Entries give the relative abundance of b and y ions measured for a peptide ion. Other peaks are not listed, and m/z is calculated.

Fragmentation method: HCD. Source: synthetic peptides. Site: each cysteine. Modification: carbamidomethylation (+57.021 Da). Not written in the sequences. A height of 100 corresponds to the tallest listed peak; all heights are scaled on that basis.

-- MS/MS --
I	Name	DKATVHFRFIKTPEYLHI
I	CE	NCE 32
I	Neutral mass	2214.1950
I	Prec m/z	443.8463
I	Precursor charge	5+
m/z	RA	assignment
132.1019	47.8	y1
244.1292	17.2	b2
258.1448	2.2	b5^2+
269.1608	100.0	y2
273.1577	3.2	y4^2+
315.1663	10.3	b3
326.6743	4.6	b6^2+
382.2449	24.2	y3
386.2054	41.5	y6^2+
405.8926	2.1	b10^3+
416.2140	19.7	b4
436.7292	3.7	y7^2+
448.5909	7.3	b11^3+
472.9381	2.5	y11^3+
478.2591	5.7	b8^2+
482.2735	7.5	b12^3+
514.6245	4.3	b13^3+
515.2824	10.8	b5
521.9609	6.1	y12^3+
545.3082	28.4	y4
551.7933	4.9	b9^2+
557.3188	4.7	y9^2+
557.6386	3.9	b14^3+
567.6472	12.5	y13^3+
600.6700	3.4	y14^3+
608.3353	8.7	b10^2+
611.9930	2.7	b15^3+
634.3526	4.3	y15^3+
672.3828	5.0	b11^2+
674.3508	9.0	y5
722.9066	3.1	b12^2+
771.4036	9.8	y6
782.4377	3.4	y12^2+
872.4512	2.2	y7

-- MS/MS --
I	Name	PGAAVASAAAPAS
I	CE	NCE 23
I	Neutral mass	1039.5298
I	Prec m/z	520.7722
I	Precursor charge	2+
m/z	RA	assignment
106.0499	28.5	y1
155.0815	0.8	b2
177.0870	3.1	y2
226.1186	1.3	b3
274.1397	100.0	y3
297.1557	4.5	b4
345.1768	10.7	y4
396.2242	7.5	b5
416.2140	3.0	y5
467.2613	8.0	b6
487.2511	2.6	y6
554.2933	4.1	b7
574.2831	2.3	y7
625.3304	6.9	b8
645.3203	1.4	y8
696.3675	28.6	b9
767.4046	60.0	b10

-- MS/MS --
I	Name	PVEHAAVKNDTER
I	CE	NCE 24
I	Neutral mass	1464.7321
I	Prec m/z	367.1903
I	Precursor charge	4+
m/z	RA	assignment
175.1190	22.4	y1
197.1284	9.0	b2
232.1186	67.9	b4^2+
267.6372	27.6	b5^2+
303.1557	17.2	b6^2+
304.1616	32.8	y2
316.1750	12.8	b9^3+
326.1711	11.3	b3
354.5173	23.3	b10^3+
380.8634	52.8	y10^3+
381.6907	22.3	y6^2+
405.2092	74.2	y3
423.8776	26.3	y11^3+
431.2249	46.8	y7^2+
456.9004	100.0	y12^3+
463.2299	39.6	b4
466.7434	62.0	y8^2+
502.2620	49.3	y9^2+
520.2361	36.5	y4
570.7914	37.6	y10^2+
634.2791	37.3	y5
635.3127	22.7	y11^2+
762.3741	14.9	y6

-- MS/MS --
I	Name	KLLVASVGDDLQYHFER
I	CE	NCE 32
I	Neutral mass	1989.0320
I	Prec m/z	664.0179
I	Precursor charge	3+
m/z	RA	assignment
175.1190	43.6	y1
226.1186	5.5	y3^2+
242.1863	21.7	b2
294.6481	26.0	y4^2+
304.1616	27.2	y2
355.2704	26.0	b3
376.1797	18.2	y5^2+
440.2090	5.0	y6^2+
451.2299	57.2	y3
454.3388	36.2	b4
496.7511	19.6	y7^2+
525.3759	17.6	b5
554.2645	12.4	y8^2+
588.2889	89.6	y4
612.4079	4.9	b6
640.2888	48.6	y10^2+
689.8229	25.9	y11^2+
733.3389	49.4	y12^2+
751.3522	100.0	y5
768.8575	80.6	y13^2+
818.3917	42.7	y14^2+
874.9338	33.5	y15^2+
879.4108	57.9	y6
931.4758	12.4	y16^2+
992.4948	23.6	y7
998.5517	39.4	b10
1107.5217	15.2	y8
1111.6357	7.2	b11
1222.5487	5.8	y9
1279.5702	69.7	y10
1378.6385	6.7	y11
1465.6707	12.4	y12
1536.7078	7.2	y13

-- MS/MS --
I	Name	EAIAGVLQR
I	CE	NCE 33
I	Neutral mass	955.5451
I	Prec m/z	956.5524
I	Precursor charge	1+
m/z	RA	assignment
175.1190	100.0	y1
201.0870	13.5	b2
303.1775	11.6	y2
314.1711	25.8	b3
442.2296	35.3	b5
541.2980	62.2	b6
572.3515	15.4	y5
654.3821	10.6	b7
827.5098	78.8	y8

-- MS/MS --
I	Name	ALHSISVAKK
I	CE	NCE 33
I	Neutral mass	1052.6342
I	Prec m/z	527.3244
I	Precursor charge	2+
m/z	RA	assignment
147.1128	49.2	y1
185.1284	5.9	b2
275.2078	19.2	y2
322.1874	30.8	b3
346.2449	8.7	y3
409.2194	12.0	b4
435.2638	100.0	y8^2+
491.8058	13.8	y9^2+
532.3453	10.3	y5
609.3355	8.3	b6
645.4294	14.3	y6
708.4039	6.4	b7
732.4614	57.9	y7
779.4410	9.0	b8
869.5203	26.3	y8